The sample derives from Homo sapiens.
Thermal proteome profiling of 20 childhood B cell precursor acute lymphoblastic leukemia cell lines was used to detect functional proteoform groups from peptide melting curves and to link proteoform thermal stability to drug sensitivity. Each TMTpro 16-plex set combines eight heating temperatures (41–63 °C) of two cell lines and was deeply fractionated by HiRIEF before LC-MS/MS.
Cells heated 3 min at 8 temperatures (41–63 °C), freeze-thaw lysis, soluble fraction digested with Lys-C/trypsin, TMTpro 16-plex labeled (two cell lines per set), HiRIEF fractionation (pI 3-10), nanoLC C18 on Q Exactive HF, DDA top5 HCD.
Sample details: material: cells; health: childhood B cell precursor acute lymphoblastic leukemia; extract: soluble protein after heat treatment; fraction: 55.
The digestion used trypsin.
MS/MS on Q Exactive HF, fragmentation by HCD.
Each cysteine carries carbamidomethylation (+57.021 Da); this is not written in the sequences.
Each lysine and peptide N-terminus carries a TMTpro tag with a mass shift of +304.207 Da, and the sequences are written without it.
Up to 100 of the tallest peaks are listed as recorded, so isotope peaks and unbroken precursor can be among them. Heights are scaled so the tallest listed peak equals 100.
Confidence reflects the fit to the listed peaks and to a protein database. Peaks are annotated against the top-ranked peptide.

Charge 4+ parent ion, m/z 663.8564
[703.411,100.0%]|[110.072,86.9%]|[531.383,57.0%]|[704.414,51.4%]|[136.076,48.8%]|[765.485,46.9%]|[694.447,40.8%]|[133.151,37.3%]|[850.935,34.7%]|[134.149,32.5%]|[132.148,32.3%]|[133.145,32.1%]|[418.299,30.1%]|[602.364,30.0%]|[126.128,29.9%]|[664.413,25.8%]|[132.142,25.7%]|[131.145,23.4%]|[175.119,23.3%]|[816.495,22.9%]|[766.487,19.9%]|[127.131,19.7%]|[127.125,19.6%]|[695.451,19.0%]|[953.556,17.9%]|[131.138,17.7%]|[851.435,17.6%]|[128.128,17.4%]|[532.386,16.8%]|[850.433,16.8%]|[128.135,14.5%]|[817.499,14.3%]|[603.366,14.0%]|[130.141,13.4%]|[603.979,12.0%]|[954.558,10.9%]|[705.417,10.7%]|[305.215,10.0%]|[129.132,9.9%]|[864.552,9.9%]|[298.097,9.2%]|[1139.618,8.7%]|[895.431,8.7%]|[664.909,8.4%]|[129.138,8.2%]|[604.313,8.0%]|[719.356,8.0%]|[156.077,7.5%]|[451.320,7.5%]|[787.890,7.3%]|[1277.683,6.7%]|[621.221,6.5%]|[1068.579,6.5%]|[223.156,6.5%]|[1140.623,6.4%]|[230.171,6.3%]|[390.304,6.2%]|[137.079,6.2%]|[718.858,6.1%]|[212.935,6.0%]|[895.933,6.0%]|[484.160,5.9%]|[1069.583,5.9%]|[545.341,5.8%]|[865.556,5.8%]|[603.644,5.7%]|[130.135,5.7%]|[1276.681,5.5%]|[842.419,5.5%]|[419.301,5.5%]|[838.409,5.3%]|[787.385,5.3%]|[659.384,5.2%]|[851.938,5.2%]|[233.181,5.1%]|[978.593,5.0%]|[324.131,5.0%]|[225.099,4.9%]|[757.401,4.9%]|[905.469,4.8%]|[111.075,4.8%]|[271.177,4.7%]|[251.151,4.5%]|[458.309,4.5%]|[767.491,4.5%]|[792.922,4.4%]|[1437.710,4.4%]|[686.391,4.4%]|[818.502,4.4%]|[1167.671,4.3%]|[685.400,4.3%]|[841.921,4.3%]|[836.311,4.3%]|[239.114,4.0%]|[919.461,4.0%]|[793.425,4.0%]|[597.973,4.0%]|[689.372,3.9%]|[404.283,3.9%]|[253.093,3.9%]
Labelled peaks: 175.119 is y1+ +R; 458.309 is y4+ +GLL; 545.341 is y5+ +S; 602.364 is y6+ +G; 703.411 is y7+ +T; 816.495 is y8+ +I; 953.556 is y9+ +H; 1068.579 is y10+ +D; 1139.618 is y11+ +A; 1276.681 is y12+ +H; 718.858 is y13++ +C; 787.385 is y14++ +H; 418.299 is b1+ +L; 531.383 is b2+ +L; 694.447 is b3+ +Y; 765.485 is b4+ +A; 864.552 is b5+ +V; 978.593 is b6+ +N; 757.401 is b10++; 792.922 is b11++ +A; 850.433 is b12++ +D; 271.177 is y2-NH3+; 685.400 is y7-H2O+; 686.391 is y7-NH3+; 841.921 is b12-NH3++; 390.304 is a1+; 223.156 is HI-CO internal; 225.099 is DH-CO internal; 239.114 is TH internal; 251.151 is HI internal; 253.093 is DH internal; 298.097 is HC internal; 324.131 is HAD internal; 484.160 is CHAD internal; 110.072 is H immonium; 136.076 is Y immonium; 305.215 is cleaved tag; 126.128 is reporter ion; 127.125 is reporter ion; 127.131 is reporter ion; 128.128 is reporter ion; 128.135 is reporter ion; 129.132 is reporter ion; 129.138 is reporter ion; 130.135 is reporter ion; 130.141 is reporter ion; 131.138 is reporter ion; 131.145 is reporter ion; 132.142 is reporter ion; 132.148 is reporter ion; 133.145 is reporter ion; 133.151 is reporter ion; 134.149 is reporter ion; 111.075 is H immonium iso1; 137.079 is Y immonium iso1; 419.301 is b1+ iso1; 532.386 is b2+ iso1; 603.366 is y6+ iso1; 695.451 is b3+ iso1; 704.414 is y7+ iso1; 705.417 is y7+ iso2; 719.356 is y13++ iso1; 766.487 is b4+ iso1; 767.491 is b4+ iso2; 787.890 is y14++ iso1; 793.425 is b11++ iso1; 817.499 is y8+ iso1; 818.502 is y8+ iso2; 842.419 is b12-NH3++ iso1; 865.556 is b5+ iso1; 954.558 is y9+ iso1; 1069.583 is y10+ iso1; 1140.623 is y11+ iso1; 1277.683 is y12+ iso1
Match: LLYAVNTHCHADHITGSGLLR
Match confidence: confident
Elemental formula: C110[13C]7H187N33[15N]2O33S
Monoisotopic mass: 2651.3927 Da
Error: +1.4 ppm
Share of listed intensity explained: 85%
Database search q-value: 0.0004
Protein match: Persulfide dioxygenase ETHE1, mitochondrial (ETHE1, O95571)
Neutral mass: 2651.396 Da
Stretches of unproven order: G18-L20